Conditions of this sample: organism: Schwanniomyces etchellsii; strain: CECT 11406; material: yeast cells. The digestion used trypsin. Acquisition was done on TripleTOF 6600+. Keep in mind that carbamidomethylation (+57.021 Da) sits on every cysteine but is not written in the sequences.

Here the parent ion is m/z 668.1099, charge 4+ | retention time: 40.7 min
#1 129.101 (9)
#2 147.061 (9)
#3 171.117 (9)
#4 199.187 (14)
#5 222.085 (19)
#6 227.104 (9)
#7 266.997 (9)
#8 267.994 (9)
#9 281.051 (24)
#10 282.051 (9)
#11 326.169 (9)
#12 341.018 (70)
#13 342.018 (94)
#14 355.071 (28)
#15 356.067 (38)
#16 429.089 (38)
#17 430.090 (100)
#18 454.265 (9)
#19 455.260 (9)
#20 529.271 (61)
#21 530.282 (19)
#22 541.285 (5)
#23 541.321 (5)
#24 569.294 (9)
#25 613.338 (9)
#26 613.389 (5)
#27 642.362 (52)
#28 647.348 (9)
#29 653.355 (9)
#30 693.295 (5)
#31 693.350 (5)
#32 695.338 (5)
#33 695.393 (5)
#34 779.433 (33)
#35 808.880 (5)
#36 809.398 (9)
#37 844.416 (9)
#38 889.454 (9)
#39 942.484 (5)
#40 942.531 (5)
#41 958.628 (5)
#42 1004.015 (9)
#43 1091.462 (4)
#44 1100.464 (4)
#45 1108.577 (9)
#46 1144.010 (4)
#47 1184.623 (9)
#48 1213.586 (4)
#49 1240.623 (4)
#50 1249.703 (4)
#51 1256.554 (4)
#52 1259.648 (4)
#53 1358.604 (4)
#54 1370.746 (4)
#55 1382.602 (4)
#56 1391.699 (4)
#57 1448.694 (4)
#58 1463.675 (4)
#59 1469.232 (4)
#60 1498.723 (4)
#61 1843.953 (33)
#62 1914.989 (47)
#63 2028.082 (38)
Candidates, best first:
  KVPEPLDLSELQHELDALLQEPR (90%)
Modified residues: none | Precursor error: +1.2 ppm | Matched intensity: 29% | Bond coverage: 8 of 22
Peak identities: 529.271 y4; 642.362 y5; 889.454 y15^2+; 454.265 b4; 779.433 b7; 1108.577 b10; 1843.953 b16; 1914.989 b17; 2028.082 b18